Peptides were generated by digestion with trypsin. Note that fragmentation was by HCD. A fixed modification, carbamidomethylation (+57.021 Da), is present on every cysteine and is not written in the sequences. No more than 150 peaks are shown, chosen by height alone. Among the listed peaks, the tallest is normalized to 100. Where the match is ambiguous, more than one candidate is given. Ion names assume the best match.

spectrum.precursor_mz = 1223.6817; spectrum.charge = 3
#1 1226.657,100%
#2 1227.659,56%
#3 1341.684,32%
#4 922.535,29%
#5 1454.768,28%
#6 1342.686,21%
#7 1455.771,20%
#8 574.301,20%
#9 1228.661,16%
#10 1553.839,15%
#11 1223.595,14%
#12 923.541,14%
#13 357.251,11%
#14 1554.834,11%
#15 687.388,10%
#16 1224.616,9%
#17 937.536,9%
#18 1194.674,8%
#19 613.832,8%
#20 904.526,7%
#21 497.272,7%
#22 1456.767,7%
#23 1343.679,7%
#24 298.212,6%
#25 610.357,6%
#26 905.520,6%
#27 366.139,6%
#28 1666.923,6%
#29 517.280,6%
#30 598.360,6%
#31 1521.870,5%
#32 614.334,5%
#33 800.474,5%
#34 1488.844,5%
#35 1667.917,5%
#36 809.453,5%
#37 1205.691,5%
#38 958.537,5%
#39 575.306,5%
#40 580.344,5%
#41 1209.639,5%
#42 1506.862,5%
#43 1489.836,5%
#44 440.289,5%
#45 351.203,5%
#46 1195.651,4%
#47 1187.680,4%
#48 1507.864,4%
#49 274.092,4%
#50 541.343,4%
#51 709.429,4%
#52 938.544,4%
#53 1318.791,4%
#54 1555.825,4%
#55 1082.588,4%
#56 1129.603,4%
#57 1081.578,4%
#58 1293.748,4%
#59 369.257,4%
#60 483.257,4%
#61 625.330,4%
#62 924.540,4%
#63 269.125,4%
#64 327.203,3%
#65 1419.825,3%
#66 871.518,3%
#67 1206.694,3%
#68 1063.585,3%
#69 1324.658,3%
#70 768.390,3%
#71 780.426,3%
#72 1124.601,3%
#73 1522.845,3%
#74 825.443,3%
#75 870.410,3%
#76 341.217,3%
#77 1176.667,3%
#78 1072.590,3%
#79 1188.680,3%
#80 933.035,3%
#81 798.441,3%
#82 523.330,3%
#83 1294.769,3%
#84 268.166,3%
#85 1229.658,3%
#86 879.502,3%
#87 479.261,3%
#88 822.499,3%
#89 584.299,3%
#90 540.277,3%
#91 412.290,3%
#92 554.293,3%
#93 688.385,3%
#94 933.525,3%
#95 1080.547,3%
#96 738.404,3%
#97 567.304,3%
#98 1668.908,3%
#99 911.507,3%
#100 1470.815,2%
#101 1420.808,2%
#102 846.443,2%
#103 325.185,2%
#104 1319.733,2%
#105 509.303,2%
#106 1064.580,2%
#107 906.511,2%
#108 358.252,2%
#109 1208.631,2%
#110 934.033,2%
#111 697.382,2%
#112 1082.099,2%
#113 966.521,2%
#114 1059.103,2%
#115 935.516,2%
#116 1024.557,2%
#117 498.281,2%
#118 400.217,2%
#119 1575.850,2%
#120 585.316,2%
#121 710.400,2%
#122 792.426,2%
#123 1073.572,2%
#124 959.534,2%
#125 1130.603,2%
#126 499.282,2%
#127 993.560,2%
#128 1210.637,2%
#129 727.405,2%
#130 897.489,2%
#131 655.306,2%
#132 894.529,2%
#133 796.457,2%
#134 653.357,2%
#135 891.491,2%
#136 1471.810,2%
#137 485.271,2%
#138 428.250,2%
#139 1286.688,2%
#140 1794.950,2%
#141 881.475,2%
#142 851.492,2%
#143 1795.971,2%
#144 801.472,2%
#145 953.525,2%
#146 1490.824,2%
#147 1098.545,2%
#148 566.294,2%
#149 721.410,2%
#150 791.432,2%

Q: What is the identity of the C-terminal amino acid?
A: Lysine, symbol K.

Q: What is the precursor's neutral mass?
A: M = (m/z − 1.00728) × 3 = 3668.023 Da.

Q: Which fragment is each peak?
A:
268.166,int PLG
269.125,int GPN
298.212,b3
325.185,int PNL
341.217,int QLV
357.251,y3
358.252,y3 M+1
400.217,int LGTQ
412.290,a5
440.289,b5
497.272,int PLGTQ
517.280,y4
523.330,b6-H2O
540.277,int PGNSAL
541.343,b6
574.301,y5
575.306,y5 M+1
580.344,b7-H2O
598.360,b7
610.357,int PLGTQL
613.832,y12++
614.334,y12++ M+1
687.388,y6
688.385,y6 M+1
791.432,b9-H2O
792.426,b9-NH3
800.474,y7
801.472,y7 M+1
809.453,b9
825.443,y16-NH3++
871.518,y8
904.526,b10-H2O
922.535,b10
923.541,b10 M+1
924.540,b10 M+2
958.537,y9
959.534,y9 M+1
1024.557,y20-H2O++
1072.590,y10
1073.572,y21-NH3++
1082.099,y21++
1129.603,y11
1130.603,y11 M+1
1187.680,b13-H2O
1188.680,b13-H2O M+1
1205.691,b13
1206.694,b13 M+1
1208.631,y12-H2O
1209.639,y12-NH3
1210.637,y12-NH3 M+1
1226.657,y12
1227.659,y12 M+1
1228.661,y12 M+2
1229.658,y12 M+3
1318.791,b14
1324.658,y13-NH3
1341.684,y13
1342.686,y13 M+1
1343.679,y13 M+2
1419.825,b15
1454.768,y14
1455.771,y14 M+1
1456.767,y14 M+2
1488.844,b16-H2O
1489.836,b16-H2O M+1
1506.862,b16
1507.864,b16 M+1
1553.839,y15
1554.834,y15 M+1
1555.825,y15 M+2
1666.923,y16
1667.917,y16 M+1
1668.908,y16 M+2

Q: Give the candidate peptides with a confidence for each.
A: ALLAATGPNLPSVLTSPLGTQLVLDPGNSALLGCPIK (confident)